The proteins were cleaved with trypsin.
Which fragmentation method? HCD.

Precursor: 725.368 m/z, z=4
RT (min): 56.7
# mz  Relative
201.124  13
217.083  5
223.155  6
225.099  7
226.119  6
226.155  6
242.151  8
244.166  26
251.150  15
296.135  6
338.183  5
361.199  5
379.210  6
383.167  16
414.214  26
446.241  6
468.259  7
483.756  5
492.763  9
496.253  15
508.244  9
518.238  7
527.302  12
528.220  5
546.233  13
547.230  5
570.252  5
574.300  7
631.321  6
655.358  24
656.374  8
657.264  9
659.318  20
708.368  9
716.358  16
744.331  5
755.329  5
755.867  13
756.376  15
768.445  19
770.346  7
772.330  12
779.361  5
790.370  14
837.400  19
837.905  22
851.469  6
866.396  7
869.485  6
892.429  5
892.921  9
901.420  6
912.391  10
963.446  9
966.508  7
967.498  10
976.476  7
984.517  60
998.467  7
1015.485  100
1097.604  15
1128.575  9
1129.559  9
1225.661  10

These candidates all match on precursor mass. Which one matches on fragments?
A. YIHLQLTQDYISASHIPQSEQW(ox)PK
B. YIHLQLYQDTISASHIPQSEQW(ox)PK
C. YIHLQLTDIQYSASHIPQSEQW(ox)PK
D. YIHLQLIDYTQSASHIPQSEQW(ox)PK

C
Ion types: b and y; matched: 13 for A, 12 for B, 18 for C and 12 for D.

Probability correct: 85%
Peak identities: y2 = 244.166, y3 = 446.241, y4 = 574.300, y6 = 790.370, y8 = 1015.485, y8^2 = 508.244, y9 = 1128.575, y13^2 = 755.867, y14^2 = 837.400, b3 = 414.214, b4 = 527.302, b5 = 655.358, b6 = 768.445, b7 = 869.485, b8 = 984.517, b8^2 = 492.763, b9 = 1097.604, b10 = 1225.661, y2-H2O = 226.155, y8-NH3 = 998.467, y15-H2O^2 = 892.429, y15-NH3^2 = 892.921, b8-H2O = 966.508, b8-NH3 = 967.498, b8-H2O^2 = 483.756, TD internal = 217.083, IH-CO internal = 223.155, SH internal = 225.099, PQ internal = 226.119, LQ internal = 242.151, IH internal = 251.150, ASH internal = 296.135, SHI internal = 338.183, HLQ internal = 379.210, SASH internal = 383.167, PQSEQ internal = 570.252, PQSEQW(ox) internal = 772.330, y14^2 M+1 = 837.905